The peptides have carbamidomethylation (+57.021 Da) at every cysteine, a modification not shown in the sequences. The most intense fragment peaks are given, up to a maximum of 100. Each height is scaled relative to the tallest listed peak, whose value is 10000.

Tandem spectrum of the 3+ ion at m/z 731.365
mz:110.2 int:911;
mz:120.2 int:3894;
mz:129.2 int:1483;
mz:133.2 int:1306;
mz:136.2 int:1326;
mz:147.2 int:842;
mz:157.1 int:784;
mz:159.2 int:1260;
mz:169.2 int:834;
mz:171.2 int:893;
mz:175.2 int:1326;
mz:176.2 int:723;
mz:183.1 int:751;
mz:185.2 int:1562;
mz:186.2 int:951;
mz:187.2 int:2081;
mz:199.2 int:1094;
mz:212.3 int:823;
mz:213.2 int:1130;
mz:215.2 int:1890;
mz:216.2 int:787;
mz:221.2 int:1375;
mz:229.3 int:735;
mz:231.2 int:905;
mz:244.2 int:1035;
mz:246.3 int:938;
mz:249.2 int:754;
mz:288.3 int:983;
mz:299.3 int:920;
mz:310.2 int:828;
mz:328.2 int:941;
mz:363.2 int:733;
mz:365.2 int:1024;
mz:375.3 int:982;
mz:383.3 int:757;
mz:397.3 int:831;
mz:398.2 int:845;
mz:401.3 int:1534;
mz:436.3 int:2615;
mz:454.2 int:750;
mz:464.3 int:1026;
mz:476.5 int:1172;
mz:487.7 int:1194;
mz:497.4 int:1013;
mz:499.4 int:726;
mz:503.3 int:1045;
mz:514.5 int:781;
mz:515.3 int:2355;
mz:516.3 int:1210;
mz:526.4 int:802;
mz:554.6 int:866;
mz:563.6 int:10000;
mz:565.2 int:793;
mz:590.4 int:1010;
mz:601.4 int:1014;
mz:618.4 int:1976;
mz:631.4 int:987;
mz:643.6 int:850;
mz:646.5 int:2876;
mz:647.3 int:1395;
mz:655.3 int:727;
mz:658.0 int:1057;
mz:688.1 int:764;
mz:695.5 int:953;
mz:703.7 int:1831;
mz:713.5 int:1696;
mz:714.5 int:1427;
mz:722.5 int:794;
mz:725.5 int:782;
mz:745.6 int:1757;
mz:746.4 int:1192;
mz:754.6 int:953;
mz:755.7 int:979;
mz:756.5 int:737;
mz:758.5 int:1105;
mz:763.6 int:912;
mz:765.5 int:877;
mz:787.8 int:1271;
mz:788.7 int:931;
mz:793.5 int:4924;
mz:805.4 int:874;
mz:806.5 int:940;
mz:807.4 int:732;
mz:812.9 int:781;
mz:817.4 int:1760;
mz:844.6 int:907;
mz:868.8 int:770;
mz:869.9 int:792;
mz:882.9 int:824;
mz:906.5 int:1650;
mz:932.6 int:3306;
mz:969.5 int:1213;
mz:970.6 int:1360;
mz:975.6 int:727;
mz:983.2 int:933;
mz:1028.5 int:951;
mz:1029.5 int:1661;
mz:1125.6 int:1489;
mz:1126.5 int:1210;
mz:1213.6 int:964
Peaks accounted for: {"y10++": 563.6, "b7": 793.5, "Imm-F": 120.2, "y8": 932.6, "b6": 646.5, "b4": 436.3, "y9++ or b5-H2O": 515.3, "a6": 618.4, "y7": 817.4, "y9": 1029.5, "b8": 906.5, "y3": 401.3, "b6 M+1": 647.3, "y1": 175.2, "y6": 746.4, "b3": 365.2, "y5": 631.4, "y2": 288.3, "y18++": 1028.5, "b7++": 397.3, "y15-H2O++": 869.9, "y1-H2O": 157.1, "precursor-H2O+++": 725.5, "y3-H2O": 383.3, "b3++": 183.1, "y4-NH3": 499.4}
Candidate: HNIAPIFICPPN[Deamidated]ADDDLLR
Confidence: secure
Backbone bonds with an ion: 15 of 18; Precursor neutral mass: 2191.073 Da; Order not fixed by the main ion series: N2-I3, P5-I6

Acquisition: Sample source (organism): Salmonella phage SPN3US. Sample conditions: material: cells; medium: M9CA medium with glucose. Protein digestion was performed with trypsin. The peptides were measured on Orbitrap Fusion Lumos. MS2 resolution: low (0.5 m/z tolerance).